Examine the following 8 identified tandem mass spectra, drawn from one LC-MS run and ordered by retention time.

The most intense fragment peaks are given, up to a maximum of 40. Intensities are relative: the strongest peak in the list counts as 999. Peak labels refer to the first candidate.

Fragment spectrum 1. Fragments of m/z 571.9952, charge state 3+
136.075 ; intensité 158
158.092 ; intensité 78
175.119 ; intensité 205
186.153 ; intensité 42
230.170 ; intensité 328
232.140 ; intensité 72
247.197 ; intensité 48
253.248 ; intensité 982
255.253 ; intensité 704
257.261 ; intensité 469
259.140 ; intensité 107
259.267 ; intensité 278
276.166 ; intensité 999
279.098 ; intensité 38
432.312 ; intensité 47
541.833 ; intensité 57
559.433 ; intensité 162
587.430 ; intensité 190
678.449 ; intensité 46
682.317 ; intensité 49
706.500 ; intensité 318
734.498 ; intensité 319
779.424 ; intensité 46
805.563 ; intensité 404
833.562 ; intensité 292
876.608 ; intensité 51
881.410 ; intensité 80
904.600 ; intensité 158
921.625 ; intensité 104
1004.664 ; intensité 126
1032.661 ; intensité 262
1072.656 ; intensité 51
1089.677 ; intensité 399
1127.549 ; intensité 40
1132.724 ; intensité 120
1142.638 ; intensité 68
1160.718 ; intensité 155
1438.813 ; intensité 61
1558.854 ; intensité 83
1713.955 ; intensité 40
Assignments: immonium Y at 136.08, y1-NH3 at 158.09, y1 at 175.12, cleaved tag at 230.17, y2-NH3 at 259.14, y2 at 276.17, internal YD at 279.10, a1 at 559.43, b1 at 587.43, y6 at 682.32, a2 at 706.50, b2 at 734.50, a3 at 805.56, b3 at 833.56, a4 at 876.61, y8 at 881.41, b4 at 904.60, a5 at 1004.66, b5 at 1032.66, b6-NH3 at 1072.66, b6 at 1089.68, y10 at 1127.55, a7 at 1132.72, b7 at 1160.72, b9 at 1438.81
Call: (+229.16)-K(+229.16)FVAQGAYDTR
Estimated confidence: 99%
Also possible: none found
Mods: a TMT 6/10/11-plex tag on the N-terminus and a TMT 6/10/11-plex tag on K1
Explained intensity: 63%

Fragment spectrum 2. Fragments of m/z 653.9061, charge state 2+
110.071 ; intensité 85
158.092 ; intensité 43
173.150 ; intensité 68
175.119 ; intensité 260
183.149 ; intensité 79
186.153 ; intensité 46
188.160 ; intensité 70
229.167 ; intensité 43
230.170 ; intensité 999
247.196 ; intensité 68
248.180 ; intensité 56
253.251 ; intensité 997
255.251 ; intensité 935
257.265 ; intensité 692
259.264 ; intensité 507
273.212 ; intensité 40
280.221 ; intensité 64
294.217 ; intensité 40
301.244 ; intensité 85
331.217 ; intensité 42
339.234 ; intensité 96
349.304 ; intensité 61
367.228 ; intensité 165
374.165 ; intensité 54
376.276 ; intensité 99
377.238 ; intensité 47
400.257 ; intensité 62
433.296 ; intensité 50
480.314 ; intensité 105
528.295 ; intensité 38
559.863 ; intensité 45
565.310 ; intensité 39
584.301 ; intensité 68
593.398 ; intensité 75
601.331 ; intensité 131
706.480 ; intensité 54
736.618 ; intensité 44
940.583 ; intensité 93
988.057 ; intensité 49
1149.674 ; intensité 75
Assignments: immonium H at 110.07, y1-NH3 at 158.09, y1 at 175.12, cleaved tag at 230.17, a1 at 339.23, b1 at 367.23, y3-NH3 at 374.17, b2 at 480.31, y5-NH3 at 584.30, b3 at 593.40, y5 at 601.33, b4 at 706.48, y8 at 940.58
Call: (+229.16)-HLLLPITDR
Estimated confidence: 98%
Also possible: none found
Mods: a TMT 6/10/11-plex tag on the N-terminus
Explained intensity: 33%

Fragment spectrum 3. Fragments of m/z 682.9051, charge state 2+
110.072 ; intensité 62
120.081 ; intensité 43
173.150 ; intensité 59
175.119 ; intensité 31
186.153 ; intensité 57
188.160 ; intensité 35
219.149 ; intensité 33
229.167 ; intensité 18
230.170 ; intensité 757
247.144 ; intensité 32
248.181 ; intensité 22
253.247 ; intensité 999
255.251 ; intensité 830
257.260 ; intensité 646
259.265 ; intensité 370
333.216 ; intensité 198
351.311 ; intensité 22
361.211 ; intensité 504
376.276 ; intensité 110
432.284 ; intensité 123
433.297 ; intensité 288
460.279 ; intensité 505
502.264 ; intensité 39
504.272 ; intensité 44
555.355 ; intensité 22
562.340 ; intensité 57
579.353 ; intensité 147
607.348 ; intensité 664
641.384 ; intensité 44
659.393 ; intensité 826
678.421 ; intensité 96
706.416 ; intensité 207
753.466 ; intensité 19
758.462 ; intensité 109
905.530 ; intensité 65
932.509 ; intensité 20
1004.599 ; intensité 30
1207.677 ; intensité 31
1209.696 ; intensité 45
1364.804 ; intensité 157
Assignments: immonium F at 120.08, internal VF-CO at 219.15, cleaved tag at 230.17, internal VF at 247.14, a1 at 333.22, b1 at 361.21, y1 at 376.28, a2 at 432.28, y2 at 433.30, b2 at 460.28, y3 at 562.34, a3 at 579.35, b3 at 607.35, y4-H2O at 641.38, y4 at 659.39, a4 at 678.42, b4 at 706.42, y5 at 758.46, y6 at 905.53, b6 at 932.51, y7 at 1004.60, prec at 1364.80
Call: (+229.16)-MVFVPEGK(+229.16)
Estimated confidence: 99%
Also possible: none found
Mods: a TMT 6/10/11-plex tag on the N-terminus and a TMT 6/10/11-plex tag on K8
Explained intensity: 60%

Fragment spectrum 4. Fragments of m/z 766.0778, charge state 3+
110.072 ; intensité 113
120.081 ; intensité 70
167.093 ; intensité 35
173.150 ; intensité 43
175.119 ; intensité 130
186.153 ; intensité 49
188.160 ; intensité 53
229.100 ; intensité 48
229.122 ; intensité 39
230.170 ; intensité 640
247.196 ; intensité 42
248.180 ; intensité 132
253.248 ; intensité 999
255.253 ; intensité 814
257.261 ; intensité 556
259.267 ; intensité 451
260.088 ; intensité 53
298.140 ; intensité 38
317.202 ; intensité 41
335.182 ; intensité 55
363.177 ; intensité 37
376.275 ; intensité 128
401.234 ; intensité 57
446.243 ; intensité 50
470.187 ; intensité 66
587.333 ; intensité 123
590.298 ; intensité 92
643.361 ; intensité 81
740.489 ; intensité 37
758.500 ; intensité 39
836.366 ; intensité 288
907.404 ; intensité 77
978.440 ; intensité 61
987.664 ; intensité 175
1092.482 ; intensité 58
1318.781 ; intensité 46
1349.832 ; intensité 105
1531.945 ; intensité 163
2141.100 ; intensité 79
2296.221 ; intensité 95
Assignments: immonium F at 120.08, y1 at 175.12, cleaved tag at 230.17, b1 at 317.20, b2 at 446.24, y5 at 587.33, b4 at 590.30, b6 at 836.37, b7 at 907.40, b8 at 978.44, b9 at 1092.48, y9 at 1318.78, prec at 2296.22
Call: (+229.16)-SEGSMDAANLFK(+229.16)PMLAR
Estimated confidence: 99%
Also possible: none found
Mods: a TMT 6/10/11-plex tag on the N-terminus and a TMT 6/10/11-plex tag on K12
Explained intensity: 28%

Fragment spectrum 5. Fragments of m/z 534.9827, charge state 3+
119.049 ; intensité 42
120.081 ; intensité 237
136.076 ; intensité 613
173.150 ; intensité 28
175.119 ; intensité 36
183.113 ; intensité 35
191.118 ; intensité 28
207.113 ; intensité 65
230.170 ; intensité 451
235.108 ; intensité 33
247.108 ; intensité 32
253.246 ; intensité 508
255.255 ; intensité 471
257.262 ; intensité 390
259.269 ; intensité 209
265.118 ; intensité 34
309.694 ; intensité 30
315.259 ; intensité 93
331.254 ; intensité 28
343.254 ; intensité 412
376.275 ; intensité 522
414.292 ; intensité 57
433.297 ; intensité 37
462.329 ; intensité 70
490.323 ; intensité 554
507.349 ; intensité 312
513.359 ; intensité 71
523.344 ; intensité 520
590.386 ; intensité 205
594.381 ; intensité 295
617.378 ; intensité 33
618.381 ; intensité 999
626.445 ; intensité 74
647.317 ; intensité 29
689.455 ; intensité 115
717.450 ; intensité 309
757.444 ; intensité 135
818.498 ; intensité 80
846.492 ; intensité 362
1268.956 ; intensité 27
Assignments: immonium F at 120.08, immonium Y at 136.08, internal YA-CO at 207.11, cleaved tag at 230.17, internal YA at 235.11, a1 at 315.26, b1 at 343.25, y1 at 376.28, a2 at 462.33, b2 at 490.32, y2 at 523.34, a3 at 590.39, y3 at 594.38, b3 at 618.38, a4 at 689.46, b4 at 717.45, y4 at 757.44, a5 at 818.50, b5 at 846.49
Call: (+229.16)-LFQVEYAFK(+229.16)
Estimated confidence: 99%
Also possible: none found
Mods: a TMT 6/10/11-plex tag on the N-terminus and a TMT 6/10/11-plex tag on K9
Explained intensity: 71%

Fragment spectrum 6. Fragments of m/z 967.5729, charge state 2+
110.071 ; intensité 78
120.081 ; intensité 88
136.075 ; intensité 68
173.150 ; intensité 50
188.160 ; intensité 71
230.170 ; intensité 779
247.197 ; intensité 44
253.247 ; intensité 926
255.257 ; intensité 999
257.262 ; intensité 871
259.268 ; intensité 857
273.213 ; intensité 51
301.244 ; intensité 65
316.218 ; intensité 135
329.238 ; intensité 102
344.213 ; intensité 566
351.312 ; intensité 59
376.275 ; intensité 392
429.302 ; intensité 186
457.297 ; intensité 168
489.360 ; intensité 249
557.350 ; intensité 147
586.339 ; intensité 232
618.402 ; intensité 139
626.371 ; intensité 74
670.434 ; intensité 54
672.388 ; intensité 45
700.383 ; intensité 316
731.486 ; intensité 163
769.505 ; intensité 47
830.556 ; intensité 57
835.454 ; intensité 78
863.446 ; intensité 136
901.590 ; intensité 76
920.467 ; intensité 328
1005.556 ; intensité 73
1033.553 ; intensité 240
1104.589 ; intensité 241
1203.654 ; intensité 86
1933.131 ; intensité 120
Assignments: immonium Y at 136.08, cleaved tag at 230.17, a1 at 316.22, b1 at 344.21, y1 at 376.28, a2 at 429.30, b2 at 457.30, y2 at 489.36, b3 at 586.34, y3 at 618.40, a4 at 672.39, b4 at 700.38, y4 at 731.49, y5 at 830.56, a5 at 835.45, b5 at 863.45, y6 at 901.59, b6 at 920.47, a7 at 1005.56, b7 at 1033.55, b8 at 1104.59, b9 at 1203.65
Call: (+229.16)-NIENYGLAVLEIK(+229.16)
Estimated confidence: 99%
Also possible: none found
Mods: a TMT 6/10/11-plex tag on the N-terminus and a TMT 6/10/11-plex tag on K13
Explained intensity: 50%

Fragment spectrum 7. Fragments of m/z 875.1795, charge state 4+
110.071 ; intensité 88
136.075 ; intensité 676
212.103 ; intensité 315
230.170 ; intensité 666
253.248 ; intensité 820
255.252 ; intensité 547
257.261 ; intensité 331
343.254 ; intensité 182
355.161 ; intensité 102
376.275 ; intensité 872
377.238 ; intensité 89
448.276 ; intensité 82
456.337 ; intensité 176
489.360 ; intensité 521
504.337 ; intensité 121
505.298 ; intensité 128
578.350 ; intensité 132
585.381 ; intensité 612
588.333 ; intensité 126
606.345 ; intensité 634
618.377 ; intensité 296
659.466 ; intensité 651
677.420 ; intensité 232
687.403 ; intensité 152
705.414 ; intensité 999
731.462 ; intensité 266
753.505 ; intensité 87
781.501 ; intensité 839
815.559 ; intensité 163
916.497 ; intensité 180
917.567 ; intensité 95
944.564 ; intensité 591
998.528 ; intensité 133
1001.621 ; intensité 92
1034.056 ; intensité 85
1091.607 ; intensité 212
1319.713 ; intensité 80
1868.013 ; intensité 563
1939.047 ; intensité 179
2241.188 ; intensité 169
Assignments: immonium Y at 136.08, internal PN at 212.10, cleaved tag at 230.17, y1 at 376.28, b1 at 377.24, b2 at 448.28, y2 at 489.36, b3 at 505.30, a4 at 578.35, b4-H2O at 588.33, b4 at 606.35, y4 at 659.47, a5 at 677.42, b5-H2O at 687.40, b5 at 705.41, y6 at 815.56, y8 at 1001.62
Call: [+229.1629]-FAGTVPNMTTTGDLESMC[+45.9877]MYAGEGVGLIK[+229.1629]
Estimated confidence: 90%
Also possible: none found

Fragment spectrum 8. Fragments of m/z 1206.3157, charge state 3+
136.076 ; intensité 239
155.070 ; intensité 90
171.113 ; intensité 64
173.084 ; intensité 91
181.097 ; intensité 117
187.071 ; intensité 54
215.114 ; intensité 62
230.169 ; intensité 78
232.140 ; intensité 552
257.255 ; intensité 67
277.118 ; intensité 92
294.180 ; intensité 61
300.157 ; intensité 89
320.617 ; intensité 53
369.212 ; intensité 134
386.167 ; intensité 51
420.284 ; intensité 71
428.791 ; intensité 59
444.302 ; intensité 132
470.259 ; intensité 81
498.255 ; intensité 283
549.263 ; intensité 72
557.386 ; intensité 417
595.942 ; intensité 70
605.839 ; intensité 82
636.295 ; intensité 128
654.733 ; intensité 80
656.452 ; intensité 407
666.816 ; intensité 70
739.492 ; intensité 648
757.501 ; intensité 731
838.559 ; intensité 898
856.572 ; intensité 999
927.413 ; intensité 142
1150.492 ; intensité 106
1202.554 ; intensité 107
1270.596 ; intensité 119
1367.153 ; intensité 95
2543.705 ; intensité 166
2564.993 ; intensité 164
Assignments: immonium Y at 136.08, internal LG at 171.11, internal GE at 187.07, y2-NH3 at 215.11, cleaved tag at 230.17, y2 at 232.14, internal FE at 277.12, internal LGE at 300.16, internal PTLG at 369.21, b2 at 444.30, internal PTLGE at 498.26, y5 at 549.26, b3 at 557.39, y6 at 636.30, b4 at 656.45, b5-H2O at 739.49, b5 at 757.50, b6-H2O at 838.56, b6 at 856.57, y8 at 927.41, y11 at 1270.60
Call: (+229.16)-TLLVTVPTLGEYISGAILFEETLYQSTTDGR
Estimated confidence: 90%
Also possible: none found
Mods: a TMT 6/10/11-plex tag on the N-terminus
Explained intensity: 79%

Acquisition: Species: Lathyrus oleraceus subsp. oleraceus. The sample: material: seed protein isolate. The digesting enzyme was trypsin. Tandem mass spectra were obtained on Q Exactive.